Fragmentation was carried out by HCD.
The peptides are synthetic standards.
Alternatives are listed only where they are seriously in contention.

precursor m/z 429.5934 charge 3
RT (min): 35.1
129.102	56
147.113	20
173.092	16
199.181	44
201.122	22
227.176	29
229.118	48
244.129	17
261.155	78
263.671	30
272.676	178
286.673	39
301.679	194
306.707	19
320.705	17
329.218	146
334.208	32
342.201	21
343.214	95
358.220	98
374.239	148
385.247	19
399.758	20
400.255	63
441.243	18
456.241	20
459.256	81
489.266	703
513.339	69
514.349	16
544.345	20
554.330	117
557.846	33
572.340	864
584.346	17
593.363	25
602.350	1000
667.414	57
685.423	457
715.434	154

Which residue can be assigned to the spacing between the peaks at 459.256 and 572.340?
The observed gap, 113.084, agrees with the residue mass of leucine or isoleucine (L/I), 113.084.

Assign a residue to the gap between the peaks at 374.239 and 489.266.
The step is 115.027; aspartate (D) has residue mass 115.027 and matches it.

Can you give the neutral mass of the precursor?
Applying (m/z − 1.00728) × 3 yields 1285.758 Da.

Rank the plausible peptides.
TAKGTLLLDLNK
Conf.: 0.99
Other possibilities: none found

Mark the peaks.
m/z 129.10: y1-H2O
m/z 147.11: y1
m/z 173.09: b2
m/z 199.18: LL-CO internal
m/z 201.12: LD-CO internal
m/z 227.18: LL internal
m/z 229.12: LD internal
m/z 244.13: y2-NH3
m/z 261.16: y2
m/z 286.67: b6²⁺
m/z 301.68: y5²⁺
m/z 334.21: b7-H2O²⁺
m/z 342.20: LLD internal
m/z 343.21: b7²⁺
m/z 358.22: y6²⁺
m/z 374.24: y3
m/z 385.25: GTLL internal
m/z 399.76: b8²⁺
m/z 400.26: KGTL internal
m/z 441.24: b5-H2O
m/z 456.24: LDLN internal
m/z 459.26: b5
m/z 489.27: y4
m/z 544.35: a6
m/z 554.33: b6-H2O
m/z 557.85: y10²⁺
m/z 572.34: b6
m/z 593.36: y11²⁺
m/z 602.35: y5
m/z 667.41: b7-H2O
m/z 685.42: b7
m/z 715.43: y6

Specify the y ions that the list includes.
y1, y2, y3, y4, y5, y6, y10 and y11.